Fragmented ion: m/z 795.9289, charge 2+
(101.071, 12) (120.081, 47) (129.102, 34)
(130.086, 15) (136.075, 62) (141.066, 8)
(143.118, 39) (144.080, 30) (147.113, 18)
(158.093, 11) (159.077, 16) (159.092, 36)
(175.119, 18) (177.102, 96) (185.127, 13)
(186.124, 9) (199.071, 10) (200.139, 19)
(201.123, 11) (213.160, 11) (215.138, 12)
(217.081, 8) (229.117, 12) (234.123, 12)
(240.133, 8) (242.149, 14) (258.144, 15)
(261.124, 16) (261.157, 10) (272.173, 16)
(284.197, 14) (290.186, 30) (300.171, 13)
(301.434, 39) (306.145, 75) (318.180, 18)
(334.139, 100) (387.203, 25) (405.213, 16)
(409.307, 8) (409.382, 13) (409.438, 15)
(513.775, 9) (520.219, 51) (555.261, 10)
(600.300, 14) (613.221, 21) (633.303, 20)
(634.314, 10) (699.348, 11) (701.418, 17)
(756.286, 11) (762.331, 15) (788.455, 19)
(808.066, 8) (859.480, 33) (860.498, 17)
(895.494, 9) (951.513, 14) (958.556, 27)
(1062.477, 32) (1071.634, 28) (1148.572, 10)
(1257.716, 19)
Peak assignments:
147.113  y1
701.418  y6
788.455  y7
859.480  y8
958.556  y9
1071.634  y10
1257.716  y11
334.139  b2
520.219  b3
633.303  b4
129.102  y1-H2O
130.086  y1-NH3
177.102  a1
306.145  a2
141.066  int(AS-H2O)
159.077  int(AS)
213.160  int(LV)
240.133  int(VAS-H2O)
242.149  int(QL)
258.144  int(VAS)
272.173  int(WL-CO)
284.197  int(LVA)
300.171  int(WL)
101.071  Imm-Q
120.081  Imm-F
159.092  Imm-W
Top candidate: (cam)-FEWLVASAEQLLK
Confidence in the match: 0.45
Not ruled out: FE(cam)WLVASAEQLLK, 0.25

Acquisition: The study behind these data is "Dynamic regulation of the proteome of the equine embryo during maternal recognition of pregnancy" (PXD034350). The sample material stems from Equus caballus. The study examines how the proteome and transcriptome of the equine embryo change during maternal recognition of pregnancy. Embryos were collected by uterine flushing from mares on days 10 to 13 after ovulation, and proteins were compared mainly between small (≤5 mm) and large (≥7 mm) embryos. Recorded for this sample: material: embryo (conceptus). The proteins underwent trypsin digestion. Note that the data were acquired on Q Exactive HF with HCD fragmentation.